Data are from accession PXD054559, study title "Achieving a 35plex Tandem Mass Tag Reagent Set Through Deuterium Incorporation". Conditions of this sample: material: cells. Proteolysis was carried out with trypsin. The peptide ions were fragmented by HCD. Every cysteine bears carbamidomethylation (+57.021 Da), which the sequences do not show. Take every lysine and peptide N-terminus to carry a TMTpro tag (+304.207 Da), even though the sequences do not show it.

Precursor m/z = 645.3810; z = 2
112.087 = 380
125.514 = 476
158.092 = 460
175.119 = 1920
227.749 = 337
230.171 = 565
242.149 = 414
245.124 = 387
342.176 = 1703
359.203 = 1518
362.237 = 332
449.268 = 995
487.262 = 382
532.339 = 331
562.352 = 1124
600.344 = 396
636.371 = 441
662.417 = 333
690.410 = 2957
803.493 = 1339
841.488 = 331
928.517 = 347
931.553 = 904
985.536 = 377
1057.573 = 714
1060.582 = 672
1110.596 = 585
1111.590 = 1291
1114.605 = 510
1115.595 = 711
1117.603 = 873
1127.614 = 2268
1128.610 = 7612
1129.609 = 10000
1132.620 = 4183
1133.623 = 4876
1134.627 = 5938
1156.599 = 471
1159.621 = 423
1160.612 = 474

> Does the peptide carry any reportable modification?
No modifications to list.

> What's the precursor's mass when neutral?
1288.747 Da, i.e. (m/z − 1.00728) × 2.

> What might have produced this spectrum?
GSIQIQPSR
Chance of being right: 99%
Competing matches: nothing close

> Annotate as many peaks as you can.
  112.09 immonium R-17
  158.09 y1-17
  175.12 y1
  245.12 y2-17
  342.18 y3-17
  359.20 y3
  362.24 b1
  449.27 b2
  487.26 y4
  562.35 b3
  600.34 y5
  636.37 precursor-18^2
  662.42 a4
  690.41 b4
  803.49 b5
  841.49 y7
  928.52 y8
  931.55 b6

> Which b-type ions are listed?
b1, b2, b3, b4, b5 and b6.

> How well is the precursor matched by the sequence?
From the calculated m/z, 645.3785, an error of +3.9 ppm follows.